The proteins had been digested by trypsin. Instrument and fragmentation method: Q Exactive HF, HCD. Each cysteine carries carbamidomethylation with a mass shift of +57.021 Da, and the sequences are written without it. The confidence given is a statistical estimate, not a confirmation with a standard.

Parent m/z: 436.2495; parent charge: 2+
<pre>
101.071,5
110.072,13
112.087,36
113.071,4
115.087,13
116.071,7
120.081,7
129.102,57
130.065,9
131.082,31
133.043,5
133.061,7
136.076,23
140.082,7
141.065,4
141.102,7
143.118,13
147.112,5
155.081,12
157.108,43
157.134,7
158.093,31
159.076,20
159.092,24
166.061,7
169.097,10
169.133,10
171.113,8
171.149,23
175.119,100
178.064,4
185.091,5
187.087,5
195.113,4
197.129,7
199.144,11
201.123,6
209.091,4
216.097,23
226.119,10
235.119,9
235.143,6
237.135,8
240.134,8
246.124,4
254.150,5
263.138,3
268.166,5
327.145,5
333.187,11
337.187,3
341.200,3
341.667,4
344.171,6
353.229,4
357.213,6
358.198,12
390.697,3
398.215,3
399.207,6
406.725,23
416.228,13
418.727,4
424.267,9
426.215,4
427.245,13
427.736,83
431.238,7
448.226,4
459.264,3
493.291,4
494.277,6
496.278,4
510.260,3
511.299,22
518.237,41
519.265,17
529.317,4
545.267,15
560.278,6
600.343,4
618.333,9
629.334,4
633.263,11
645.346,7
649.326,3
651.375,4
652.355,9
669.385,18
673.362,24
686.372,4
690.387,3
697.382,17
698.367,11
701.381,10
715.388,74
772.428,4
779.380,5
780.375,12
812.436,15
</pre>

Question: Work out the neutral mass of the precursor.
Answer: The m/z less the proton mass (1.00728), all multiplied by 2, is 870.484 Da.

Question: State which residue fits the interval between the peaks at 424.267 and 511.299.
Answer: The residue matching the gap of 87.032 is serine (S), residue mass 87.032.

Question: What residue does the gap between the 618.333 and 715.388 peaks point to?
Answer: For a gap of 97.055, the match is proline (P), with residue mass 97.053.

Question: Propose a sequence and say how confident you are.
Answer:
1. RPVASWR [99%]

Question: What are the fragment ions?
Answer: R-NH3 immonium at 112.087, y1-H2O at 157.108, y1-NH3 at 158.093, W immonium at 159.092, y1 at 175.119, b2-NH3 at 237.135, PVA internal at 268.166, y2-NH3 at 344.171, b3 at 353.229, y6++ at 358.198, b4 at 424.267, p-H2O++ at 427.245, p-NH3++ at 427.736, y3 at 448.226, b5-H2O at 493.291, b5-NH3 at 494.277, b5 at 511.299, y4 at 519.265, y5 at 618.333, a6 at 669.385, b6 at 697.382, y6-NH3 at 698.367, y6 at 715.388
Further peaks fit a co-eluting peptide: SAGAPAAPHPDTGR (3+), giving b2 at 159.076, b3 at 216.097, y3 at 333.187, y5 at 545.267, y7 at 779.380